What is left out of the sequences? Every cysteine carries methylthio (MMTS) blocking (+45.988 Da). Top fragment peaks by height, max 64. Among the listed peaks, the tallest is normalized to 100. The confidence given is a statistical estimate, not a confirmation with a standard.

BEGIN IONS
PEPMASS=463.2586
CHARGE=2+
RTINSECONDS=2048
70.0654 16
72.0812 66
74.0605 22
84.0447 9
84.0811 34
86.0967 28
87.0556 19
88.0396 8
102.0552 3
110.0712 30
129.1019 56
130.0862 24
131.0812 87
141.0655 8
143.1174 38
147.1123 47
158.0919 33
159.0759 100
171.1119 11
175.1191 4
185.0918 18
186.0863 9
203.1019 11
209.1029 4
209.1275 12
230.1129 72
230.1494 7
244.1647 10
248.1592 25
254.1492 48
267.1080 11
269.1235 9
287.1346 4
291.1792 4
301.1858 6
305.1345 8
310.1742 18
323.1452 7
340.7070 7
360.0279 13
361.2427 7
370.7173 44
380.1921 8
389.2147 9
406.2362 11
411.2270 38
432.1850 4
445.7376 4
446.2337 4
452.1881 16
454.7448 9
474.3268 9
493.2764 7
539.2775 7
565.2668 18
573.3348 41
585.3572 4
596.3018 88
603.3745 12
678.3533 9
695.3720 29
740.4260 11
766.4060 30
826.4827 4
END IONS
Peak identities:
| m/z | ion |
|---|---|
| 147.1123 | y1+ |
| 248.1592 | y2+ |
| 361.2427 | y3+ |
| 474.3268 | y4+ |
| 603.3745 | y5+ |
| 740.4260 | y6+ |
| 370.7173 | y6++ |
| 406.2362 | y7++ |
| 186.0863 | b2+ |
| 323.1452 | b3+ |
| 452.1881 | b4+ |
| 565.2668 | b5+ |
| 678.3533 | b6+ |
| 129.1019 | y1-H2O+ |
| 130.0862 | y1-NH3+ |
| 230.1494 | y2-H2O+ |
| 585.3572 | y5-H2O+ |
| 305.1345 | b3-H2O+ |
| 87.0556 | a1+ |
| 158.0919 | a2+ |
| 454.7448 | precursor-NH3++ |
| 380.1921 | int. HEI |
| 493.2764 | int. HEIL |
| 74.0605 | Imm-T |
| 84.0447 | Imm-E-H2O |
| 84.0811 | Imm-K-NH3 |
| 86.0967 | Imm-L/I |
| 102.0552 | Imm-E |
| 110.0712 | Imm-H |
Best match: NAHEILTK 99%
PTMs: none; Monoisotopic mass: 924.5029 Da; Backbone bonds with an ion: 7 of 7; Source protein: UPF0674 endoplasmic reticulum membrane protein YNR021W (YNR021W, P53723); Position in protein: 183-190; Order not fixed by the main ion series: none
Probably co-isolated: SAAVGGATYK (2+), giving b2+ 159.0759, b3+ 230.1129, y2+ 310.1742, y5+ 539.2775, y6+ 596.3018, y7+ 695.3720, y8+ 766.4060

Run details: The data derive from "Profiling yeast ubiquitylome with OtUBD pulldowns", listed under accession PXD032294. The sample under study is from Saccharomyces cerevisiae. Protease for the digest: trypsin. Data were collected on Q Exactive.